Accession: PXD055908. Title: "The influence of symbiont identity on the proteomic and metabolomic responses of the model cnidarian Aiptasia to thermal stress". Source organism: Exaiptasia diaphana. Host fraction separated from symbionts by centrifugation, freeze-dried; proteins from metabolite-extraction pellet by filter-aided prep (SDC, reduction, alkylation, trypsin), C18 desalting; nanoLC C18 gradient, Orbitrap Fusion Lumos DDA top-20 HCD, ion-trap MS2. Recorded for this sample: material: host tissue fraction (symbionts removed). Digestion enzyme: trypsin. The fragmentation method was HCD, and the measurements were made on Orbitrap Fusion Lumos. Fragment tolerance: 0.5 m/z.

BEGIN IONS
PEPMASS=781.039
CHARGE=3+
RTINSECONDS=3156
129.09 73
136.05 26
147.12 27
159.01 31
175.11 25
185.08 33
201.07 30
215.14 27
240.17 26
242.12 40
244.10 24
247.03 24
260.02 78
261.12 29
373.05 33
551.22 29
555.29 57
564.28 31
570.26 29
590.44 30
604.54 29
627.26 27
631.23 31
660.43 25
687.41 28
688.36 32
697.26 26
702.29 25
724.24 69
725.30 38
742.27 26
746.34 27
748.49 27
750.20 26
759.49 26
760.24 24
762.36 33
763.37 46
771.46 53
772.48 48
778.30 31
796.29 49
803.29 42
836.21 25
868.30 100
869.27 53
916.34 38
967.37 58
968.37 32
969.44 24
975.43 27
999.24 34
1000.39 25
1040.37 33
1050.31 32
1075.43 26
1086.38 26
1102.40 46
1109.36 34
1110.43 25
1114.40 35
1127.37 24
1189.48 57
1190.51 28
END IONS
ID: [Carbamidomethyl]-SDIFVC[Carbamidomethyl]C[Carbamidomethyl]ISHTNYVTPKDK
Reliability: 0.70
Alternatives: SD[Carbamidomethyl]IFVC[Carbamidomethyl]C[Carbamidomethyl]ISHTNYVTPKDK 0.15
Positional isomers that this scan does not fully resolve.
Protein match: Rab GDP dissociation inhibitor (A0A913XAU4)
Protein positions: 331-349
Explained peaks, assuming the first: y1 = 147.12; y6 = 687.41; y12^2 = 702.29; b2 = 260.02; b3 = 373.05; b12^2 = 746.34; b17^2 = 1040.37; y1-H2O = 129.09; b2-H2O = 242.12; y2-H2O or y4^2 = 244.10; b9^2 or y5-H2O = 570.26; Y immonium = 136.05